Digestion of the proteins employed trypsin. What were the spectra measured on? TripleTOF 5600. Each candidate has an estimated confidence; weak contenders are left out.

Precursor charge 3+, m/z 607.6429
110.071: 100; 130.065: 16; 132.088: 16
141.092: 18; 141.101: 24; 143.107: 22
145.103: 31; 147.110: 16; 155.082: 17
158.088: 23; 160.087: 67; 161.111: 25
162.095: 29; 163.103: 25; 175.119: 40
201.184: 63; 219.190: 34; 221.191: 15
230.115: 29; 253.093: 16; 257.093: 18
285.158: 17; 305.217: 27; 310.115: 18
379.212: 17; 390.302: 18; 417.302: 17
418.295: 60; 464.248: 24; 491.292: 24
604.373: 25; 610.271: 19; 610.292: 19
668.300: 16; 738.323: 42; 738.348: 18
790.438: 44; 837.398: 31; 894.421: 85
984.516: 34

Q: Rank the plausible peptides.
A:
* (itraq8)-LWADHGVQAC(cam)FGR	0.99

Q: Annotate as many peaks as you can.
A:
ion	m/z
y1	175.119
y3	379.212
y5	610.271
y6	738.323
y7	837.398
y8	894.421
b1	418.295
b2	604.373
b4	790.438
b5²⁺	464.248
b6	984.516
a1	390.302
DH internal	253.093
DHG internal	310.115
immonium H	110.071